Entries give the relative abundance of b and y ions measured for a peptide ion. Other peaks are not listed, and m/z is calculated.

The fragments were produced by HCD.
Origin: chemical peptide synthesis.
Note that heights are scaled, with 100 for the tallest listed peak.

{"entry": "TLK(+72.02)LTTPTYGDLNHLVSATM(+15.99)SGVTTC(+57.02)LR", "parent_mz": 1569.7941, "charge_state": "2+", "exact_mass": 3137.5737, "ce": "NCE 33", "mz_values": [175.119, 215.139, 415.255, 528.339, 1106.030, 1627.833], "intensity_values": [18, 10, 100, 22, 12, 10], "ion": ["y1", "b2", "b3", "b4", "y20^2", "b14"]}

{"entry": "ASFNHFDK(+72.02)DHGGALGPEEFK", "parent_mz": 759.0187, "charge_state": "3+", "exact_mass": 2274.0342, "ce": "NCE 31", "mz_values": [147.113, 294.181, 306.145, 420.188, 423.224, 510.233, 552.266, 557.247, 571.285, 628.799, 636.276, 649.319, 664.786, 693.297, 704.315, 706.341, 728.816, 728.857, 785.358, 786.370, 813.868, 859.905, 862.395, 890.462, 926.916, 928.434, 947.483, 985.456, 991.437, 1004.505, 1019.458, 1058.990, 1064.972, 1134.485, 1141.564, 1271.544, 1385.587, 1456.624, 1456.707, 1569.708, 1571.734, 1718.802], "intensity_values": [78, 100, 2, 8, 8, 1, 10, 17, 26, 6, 23, 22, 5, 24, 15, 53, 14, 18, 14, 24, 24, 31, 5, 10, 35, 37, 26, 4, 37, 37, 1, 11, 6, 19, 5, 3, 1, 1, 2, 5, 1, 1], "ion": ["y1", "y2", "b3", "b4", "y3", "b8^2", "y4", "b5", "y11^2", "y12^2", "b10^2", "y5", "b11^2", "b12^2", "b6", "y6", "b13^2", "y13^2", "b14^2", "y14^2", "b15^2", "y15^2", "b16^2", "y8", "b17^2", "y16^2", "y9", "y17^2", "b18^2", "y10", "b8", "y18^2", "b19^2", "b9", "y11", "b10", "b12", "b13", "y13", "b14", "y14", "y15"]}

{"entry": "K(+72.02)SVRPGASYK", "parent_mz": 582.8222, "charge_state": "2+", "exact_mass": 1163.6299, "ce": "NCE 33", "mz_values": [147.113, 288.155, 310.176, 384.722, 397.208, 428.238, 543.325, 622.320, 768.436, 778.421, 855.468, 877.489, 964.521, 1018.532], "intensity_values": [98, 13, 45, 13, 16, 14, 34, 28, 33, 12, 100, 26, 37, 77], "ion": ["y1", "b2", "y2", "b7^2", "y3", "b8^2", "b4", "y6", "b7", "y7", "b8", "y8", "y9", "b9"]}

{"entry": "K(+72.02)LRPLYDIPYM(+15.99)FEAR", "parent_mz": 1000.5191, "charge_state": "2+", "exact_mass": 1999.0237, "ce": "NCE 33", "mz_values": [175.119, 246.156, 314.207, 375.199, 470.309, 522.267, 536.313, 567.361, 584.840, 680.445, 843.509, 900.461, 929.419, 958.536, 1042.503, 1071.620, 1157.530, 1331.736, 1530.730], "intensity_values": [26, 39, 7, 2, 26, 5, 2, 2, 1, 2, 4, 1, 6, 100, 10, 31, 2, 7, 4], "ion": ["y1", "y2", "b2", "y3", "b3", "y4", "b8^2", "b4", "b9^2", "b5", "b6", "y14^2", "y7", "b7", "y8", "b8", "y9", "b10", "y12"]}

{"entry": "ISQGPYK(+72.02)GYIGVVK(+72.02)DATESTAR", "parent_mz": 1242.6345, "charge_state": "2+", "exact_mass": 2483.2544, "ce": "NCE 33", "mz_values": [175.119, 201.123, 664.326, 735.363, 1149.575, 1179.604, 1305.664, 1418.749, 1581.812, 1638.833], "intensity_values": [39, 14, 14, 28, 34, 11, 100, 57, 26, 96], "ion": ["y1", "b2", "y6", "y7", "y10", "b10", "y12", "y13", "y14", "y15"]}

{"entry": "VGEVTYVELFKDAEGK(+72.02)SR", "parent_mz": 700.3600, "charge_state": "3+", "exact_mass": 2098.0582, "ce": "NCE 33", "mz_values": [157.097, 175.119, 260.148, 262.151, 286.140, 360.188, 385.208, 462.267, 486.256, 519.289, 648.331, 649.319, 719.368, 748.388, 834.395, 877.430, 990.514], "intensity_values": [20, 18, 1, 28, 56, 1, 13, 11, 7, 100, 98, 42, 60, 12, 99, 22, 20], "ion": ["b2", "y1", "y4^2", "y2", "b3", "y6^2", "b4", "y3", "b5", "y4", "y5", "b6", "y6", "b7", "y7", "b8", "b9"]}

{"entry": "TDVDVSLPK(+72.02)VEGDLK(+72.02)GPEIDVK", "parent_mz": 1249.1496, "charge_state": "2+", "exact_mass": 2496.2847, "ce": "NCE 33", "mz_values": [217.082, 316.150, 431.177, 617.278, 700.388, 757.409, 957.525, 1242.658, 1371.700, 1470.769, 1767.938], "intensity_values": [35, 26, 81, 23, 40, 100, 33, 24, 51, 30, 97], "ion": ["b2", "b3", "b4", "b6", "y6", "y7", "y8", "y11", "y12", "y13", "y15"]}

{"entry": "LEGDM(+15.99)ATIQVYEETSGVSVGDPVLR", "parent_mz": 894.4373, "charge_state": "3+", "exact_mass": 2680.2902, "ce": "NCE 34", "mz_values": [175.119, 243.134, 288.203, 300.155, 415.182, 484.324, 599.351, 656.373, 755.441, 842.473, 941.541, 998.563, 1085.595, 1186.643, 1315.685], "intensity_values": [18, 8, 9, 6, 7, 100, 8, 45, 17, 71, 12, 21, 19, 9, 5], "ion": ["y1", "b2", "y2", "b3", "b4", "y4", "y5", "y6", "y7", "y8", "y9", "y10", "y11", "y12", "y13"]}

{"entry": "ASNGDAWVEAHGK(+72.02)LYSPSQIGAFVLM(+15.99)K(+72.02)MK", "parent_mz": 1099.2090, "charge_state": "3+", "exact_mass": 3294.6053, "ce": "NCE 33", "mz_values": [147.113, 159.076, 278.153, 313.156, 330.141, 445.168, 478.269, 516.205, 625.305, 698.318, 702.284, 738.389, 769.409, 801.353, 837.457, 984.526, 1055.563, 1112.584, 1138.491, 1156.551, 1195.513, 1225.668, 1353.727, 1395.629, 1440.759, 1508.713, 1509.737, 1537.812, 1624.844, 1671.776, 1758.808], "intensity_values": [16, 9, 20, 52, 4, 14, 47, 7, 34, 4, 8, 45, 7, 8, 26, 33, 20, 100, 12, 8, 9, 29, 8, 33, 13, 26, 15, 25, 8, 19, 12], "ion": ["y1", "b2", "y2", "y4^2", "b4", "b5", "y3", "b6", "y4", "b13^2", "b7", "y5", "y13^2", "b8", "y6", "y7", "y8", "y9", "b11", "b22^2", "b12", "y10", "y11", "b13", "y12", "b14", "b27^2", "y13", "y14", "b15", "b16"]}

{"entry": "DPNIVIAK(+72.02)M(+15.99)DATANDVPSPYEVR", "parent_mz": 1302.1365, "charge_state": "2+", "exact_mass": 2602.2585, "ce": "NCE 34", "mz_values": [175.119, 213.087, 274.187, 327.130, 403.230, 440.214, 539.282, 566.293, 652.366, 663.346, 723.404, 750.378, 847.431, 923.520, 946.499, 1061.526, 1175.569, 1246.606, 1347.654, 1418.691, 1533.718, 1680.753, 1880.870, 1951.907], "intensity_values": [17, 7, 17, 44, 6, 51, 39, 3, 18, 17, 8, 6, 100, 5, 40, 7, 12, 14, 12, 17, 9, 4, 4, 4], "ion": ["y1", "b2", "y2", "b3", "y3", "b4", "b5", "y4", "b6", "y5", "b7", "y6", "y7", "b8", "y8", "y9", "y10", "y11", "y12", "y13", "y14", "y15", "y16", "y17"]}

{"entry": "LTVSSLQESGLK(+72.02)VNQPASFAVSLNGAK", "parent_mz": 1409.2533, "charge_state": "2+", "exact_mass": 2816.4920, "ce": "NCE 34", "mz_values": [147.113, 215.139, 218.150, 275.171, 314.207, 389.214, 401.239, 488.271, 502.298, 589.330, 688.399, 759.436, 858.457, 906.504, 908.502, 945.489, 993.536, 1002.510, 1064.573, 1115.594, 1161.626, 1289.685, 1403.728, 1502.796, 1702.912], "intensity_values": [15, 10, 12, 31, 7, 40, 7, 6, 20, 100, 31, 44, 10, 28, 5, 7, 25, 13, 6, 8, 96, 9, 36, 19, 17], "ion": ["y1", "b2", "y2", "y3", "b3", "y4", "b4", "b5", "y5", "y6", "y7", "y8", "b8", "y9", "y17^2", "b9", "y10", "b10", "y11", "b11", "y12", "y13", "y14", "y15", "y16"]}

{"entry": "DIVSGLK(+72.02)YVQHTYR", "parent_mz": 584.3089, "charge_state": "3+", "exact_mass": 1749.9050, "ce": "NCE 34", "mz_values": [175.119, 229.118, 328.187, 338.182, 352.677, 402.212, 415.219, 439.230, 483.743, 576.289, 583.801, 640.343, 668.854, 704.347, 712.370, 761.904, 803.416, 966.479, 1166.595, 1279.679, 1336.701, 1423.733], "intensity_values": [13, 63, 8, 12, 1, 2, 1, 21, 7, 36, 30, 11, 18, 49, 38, 14, 59, 100, 41, 3, 5, 3], "ion": ["y1", "b2", "b3", "y2", "y5^2", "y6^2", "b4", "y3", "y7^2", "y4", "y8^2", "y9^2", "y10^2", "y5", "y11^2", "y12^2", "y6", "y7", "y8", "y9", "y10", "y11"]}